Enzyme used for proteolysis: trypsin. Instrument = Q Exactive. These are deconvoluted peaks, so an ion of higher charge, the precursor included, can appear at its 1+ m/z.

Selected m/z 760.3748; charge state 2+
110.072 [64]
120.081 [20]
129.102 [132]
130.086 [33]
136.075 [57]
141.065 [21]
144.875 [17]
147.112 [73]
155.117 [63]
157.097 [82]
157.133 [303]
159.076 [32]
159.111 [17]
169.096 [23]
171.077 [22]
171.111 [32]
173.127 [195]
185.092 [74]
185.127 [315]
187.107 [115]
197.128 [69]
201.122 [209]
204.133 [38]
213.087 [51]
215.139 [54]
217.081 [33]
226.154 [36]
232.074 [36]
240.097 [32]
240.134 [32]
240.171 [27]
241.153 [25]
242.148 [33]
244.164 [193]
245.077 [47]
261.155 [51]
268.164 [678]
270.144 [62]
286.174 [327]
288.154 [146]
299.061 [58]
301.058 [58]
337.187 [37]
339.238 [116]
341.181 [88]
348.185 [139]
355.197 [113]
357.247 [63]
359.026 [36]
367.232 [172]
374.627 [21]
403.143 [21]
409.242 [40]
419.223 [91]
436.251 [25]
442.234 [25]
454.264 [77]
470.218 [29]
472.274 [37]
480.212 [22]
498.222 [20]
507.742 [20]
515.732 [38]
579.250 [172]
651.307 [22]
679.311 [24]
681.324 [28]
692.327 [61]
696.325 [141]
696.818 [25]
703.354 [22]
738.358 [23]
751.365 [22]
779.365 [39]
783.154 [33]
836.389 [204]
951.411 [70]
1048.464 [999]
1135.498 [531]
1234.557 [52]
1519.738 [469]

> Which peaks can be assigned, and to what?
129.102: y1-H2O
130.086: y1-NH3
141.065: internal-AS-H2O
147.112: y1
157.097: internal-SP-CO
157.133: a2
159.076: internal-AS
173.127: internal-TV-CO
185.092: internal-SP
185.127: b2
187.107: y2-NH3
197.128: internal-LT-H2O
201.122: internal-TV
204.133: y2
213.087: internal-PD
215.139: internal-LT
232.074: internal-C[Carbamidomethyl]A
261.155: y3
268.164: b3-H2O
270.144: internal-TVS-H2O
286.174: b3
288.154: internal-TVS
348.185: y4
367.232: b4-H2O
419.223: y5
454.264: b5-H2O
470.218: internal-PDGSL
472.274: b5
515.732: y11-H2O++
579.250: y6
692.327: y7
751.365: parent-H2O++
779.365: y8
836.389: y9
951.411: y10
1048.464: y11
1135.498: y12
1234.557: y13
1519.738: parent

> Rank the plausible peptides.
ALTVSPDGSLC[Carbamidomethyl]ASGGK (confidence 99%)

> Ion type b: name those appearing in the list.
b2, b3 and b5.